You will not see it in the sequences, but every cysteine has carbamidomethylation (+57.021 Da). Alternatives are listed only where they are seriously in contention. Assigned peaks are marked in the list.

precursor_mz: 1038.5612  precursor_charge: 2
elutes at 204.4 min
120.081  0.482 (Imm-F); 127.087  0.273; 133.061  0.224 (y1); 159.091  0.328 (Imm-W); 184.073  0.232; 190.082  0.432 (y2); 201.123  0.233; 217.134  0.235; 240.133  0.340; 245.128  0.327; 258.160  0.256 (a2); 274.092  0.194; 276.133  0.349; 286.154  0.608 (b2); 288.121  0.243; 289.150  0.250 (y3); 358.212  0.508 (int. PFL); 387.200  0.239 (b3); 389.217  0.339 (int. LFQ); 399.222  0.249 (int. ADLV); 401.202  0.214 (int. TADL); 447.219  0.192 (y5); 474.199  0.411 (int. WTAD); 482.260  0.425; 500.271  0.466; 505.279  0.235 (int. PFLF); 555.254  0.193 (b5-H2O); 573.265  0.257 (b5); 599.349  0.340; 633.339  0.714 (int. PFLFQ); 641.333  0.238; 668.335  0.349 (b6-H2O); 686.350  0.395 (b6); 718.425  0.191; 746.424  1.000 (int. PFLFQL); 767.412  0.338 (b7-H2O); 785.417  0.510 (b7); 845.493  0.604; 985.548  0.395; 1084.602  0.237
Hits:
- VWTADLVPFLFQLVGTVGN | 99%
Formula: C100H150N22O26
Error: -0.6 ppm
Intensity explained: 62%
Precursor neutral mass: 2075.108 Da
Stretches of unproven order: V1-W2, A4-D5, P8-V14, G15-T16

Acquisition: The sample is from Chlorella vulgaris. Sample details: material: whole cells; treatment: spark discharge; extract: pellet; time: directly processed. Digestion: trypsin. MS instrument: Q Exactive | fragmentation: HCD.